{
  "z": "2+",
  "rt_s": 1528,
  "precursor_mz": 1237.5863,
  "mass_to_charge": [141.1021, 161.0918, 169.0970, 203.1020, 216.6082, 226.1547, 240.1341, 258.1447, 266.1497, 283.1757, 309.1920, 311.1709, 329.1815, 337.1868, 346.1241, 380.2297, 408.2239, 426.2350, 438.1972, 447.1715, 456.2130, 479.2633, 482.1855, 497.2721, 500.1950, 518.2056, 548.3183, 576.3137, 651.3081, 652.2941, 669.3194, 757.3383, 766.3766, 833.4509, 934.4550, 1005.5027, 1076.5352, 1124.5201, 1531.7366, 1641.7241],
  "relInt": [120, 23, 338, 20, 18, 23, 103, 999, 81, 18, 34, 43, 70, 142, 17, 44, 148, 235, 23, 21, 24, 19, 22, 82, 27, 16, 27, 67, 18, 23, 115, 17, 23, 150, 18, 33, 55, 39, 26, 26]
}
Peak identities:
ion	m/z
int(AP-CO)	141.1021
y(2)	161.0918
int(AP)	169.0970
b(2)	203.1020
int(PK)	226.1547
y(3)-H2O	240.1341
y(3)	258.1447
int(PPA)	266.1497
y(4)-H2O	311.1709
y(4)	329.1815
int(PPAA)	337.1868
int(TED)	346.1241
int(PPAAA)	408.2239
y(5)	426.2350
b(4)	447.1715
int(PAAAPA)	479.2633
y(6)	497.2721
b(5)-H2O	500.1950
b(5)	518.2056
int(PKADEQ)	669.3194
b(8)	757.3383
y(10)	833.4509
y(22)-H2O²⁺	1005.5027
b(16)	1641.7241
Hits: {"TTEDAPAASEPKADEQPPAAAPAPAA": "probable, 90%"}
Mods: none | Chemical formula: C105H164N28O41 | Theoretical neutral mass: 2473.1609 Da | Matched intensity: 86% | Precursor neutral mass: 2473.158 Da | Stretches of unproven order: E3-D4, P6-A8, S9-Q16, P17-A20

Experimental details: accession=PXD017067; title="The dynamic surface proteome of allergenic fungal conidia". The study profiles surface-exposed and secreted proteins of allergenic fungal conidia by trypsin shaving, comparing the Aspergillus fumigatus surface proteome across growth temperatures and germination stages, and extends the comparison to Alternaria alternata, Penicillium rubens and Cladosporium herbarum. Sample details: organism: Alternaria alternata; material: resting conidia. Enzyme: trypsin. The mass spectrometer used for acquisition was Q Exactive.